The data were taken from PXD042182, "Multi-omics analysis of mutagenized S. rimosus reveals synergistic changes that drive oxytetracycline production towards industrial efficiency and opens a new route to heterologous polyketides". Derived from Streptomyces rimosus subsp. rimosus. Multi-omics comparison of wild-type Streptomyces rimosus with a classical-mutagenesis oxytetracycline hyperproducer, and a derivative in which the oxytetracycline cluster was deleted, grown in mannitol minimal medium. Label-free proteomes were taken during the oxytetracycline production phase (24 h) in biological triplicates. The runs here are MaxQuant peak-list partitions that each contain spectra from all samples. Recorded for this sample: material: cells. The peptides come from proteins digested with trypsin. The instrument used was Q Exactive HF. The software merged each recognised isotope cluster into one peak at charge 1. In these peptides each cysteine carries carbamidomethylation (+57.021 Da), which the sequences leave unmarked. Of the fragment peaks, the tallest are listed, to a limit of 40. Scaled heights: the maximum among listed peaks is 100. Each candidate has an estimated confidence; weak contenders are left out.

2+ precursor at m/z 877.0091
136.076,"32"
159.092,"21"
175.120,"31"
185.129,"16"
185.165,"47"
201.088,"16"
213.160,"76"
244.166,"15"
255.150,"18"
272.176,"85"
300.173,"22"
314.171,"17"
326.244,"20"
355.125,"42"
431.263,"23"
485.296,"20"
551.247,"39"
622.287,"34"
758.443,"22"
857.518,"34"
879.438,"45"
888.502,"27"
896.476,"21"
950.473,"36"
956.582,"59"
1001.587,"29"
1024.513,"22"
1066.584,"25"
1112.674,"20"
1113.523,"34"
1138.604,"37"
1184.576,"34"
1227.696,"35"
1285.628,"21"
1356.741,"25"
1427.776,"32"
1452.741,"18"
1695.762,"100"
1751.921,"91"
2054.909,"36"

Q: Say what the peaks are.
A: 185.165 a(2); 213.160 b(2); 314.171 internal-IAE; 326.244 b(3); 431.263 y(5); 758.443 y(8); 857.518 y(9); 956.582 y(10); 1112.674 y(12); 1227.696 y(13); 1356.741 y(14); 1427.776 y(15)

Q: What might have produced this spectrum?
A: {"IVIAEDGVVVDLVGGVAK": "99%"}